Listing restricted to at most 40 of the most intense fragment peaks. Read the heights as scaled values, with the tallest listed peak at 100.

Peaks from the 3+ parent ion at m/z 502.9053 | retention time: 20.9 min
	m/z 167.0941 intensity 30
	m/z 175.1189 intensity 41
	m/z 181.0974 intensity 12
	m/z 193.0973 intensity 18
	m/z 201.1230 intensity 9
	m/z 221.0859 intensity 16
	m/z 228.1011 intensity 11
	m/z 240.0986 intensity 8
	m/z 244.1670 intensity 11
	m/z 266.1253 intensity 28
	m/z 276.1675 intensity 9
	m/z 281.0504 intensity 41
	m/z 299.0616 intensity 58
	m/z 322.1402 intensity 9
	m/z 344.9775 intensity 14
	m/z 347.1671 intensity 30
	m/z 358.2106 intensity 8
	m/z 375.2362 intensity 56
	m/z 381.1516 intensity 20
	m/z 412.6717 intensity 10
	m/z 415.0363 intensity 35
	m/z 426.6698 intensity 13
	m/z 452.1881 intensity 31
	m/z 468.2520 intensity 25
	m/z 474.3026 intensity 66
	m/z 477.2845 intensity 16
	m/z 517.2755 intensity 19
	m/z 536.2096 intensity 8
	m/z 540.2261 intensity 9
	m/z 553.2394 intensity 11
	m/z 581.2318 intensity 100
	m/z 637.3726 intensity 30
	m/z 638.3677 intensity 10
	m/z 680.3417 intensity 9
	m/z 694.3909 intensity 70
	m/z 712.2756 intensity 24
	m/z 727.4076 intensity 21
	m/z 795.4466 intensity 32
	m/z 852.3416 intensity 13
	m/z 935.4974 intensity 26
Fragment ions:
m/z 175.1189: y_1 +R
m/z 276.1675: y_2 +T
m/z 375.2362: y_3 +V
m/z 474.3026: y_4 +V
m/z 637.3726: y_5 +Y
m/z 694.3909: y_6 +G
m/z 795.4466: y_7 +T
m/z 266.1253: b_2 +H[Carbamidomethyl]A
m/z 381.1516: b_3 +D
m/z 452.1881: b_4 +A
m/z 581.2318: b_5 +E
m/z 712.2756: b_6 +M
m/z 358.2106: y_3-NH3
m/z 852.3416: b_8-H2O
m/z 426.6698: b_8-H2O²⁺
m/z 167.0941: a_1
m/z 553.2394: a_5
m/z 201.1230: VT internal
m/z 322.1402: TGY internal
Plausible peptides: {"H[Carbamidomethyl]ADAEMTGYVVTR": 0.50, "[Carbamidomethyl]-HADAEMTGYVVTR": 0.20, "anything else": 0.30}
The fragments leave the site open.

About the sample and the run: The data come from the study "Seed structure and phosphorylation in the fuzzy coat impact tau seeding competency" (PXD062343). Material from Homo sapiens was analysed. Experimental condition: treatment: SAPK4 (MAPK13) kinase. Enzymatic digestion was performed using trypsin. The mass spectrometer used was Orbitrap Exploris 480, with HCD as the fragmentation method.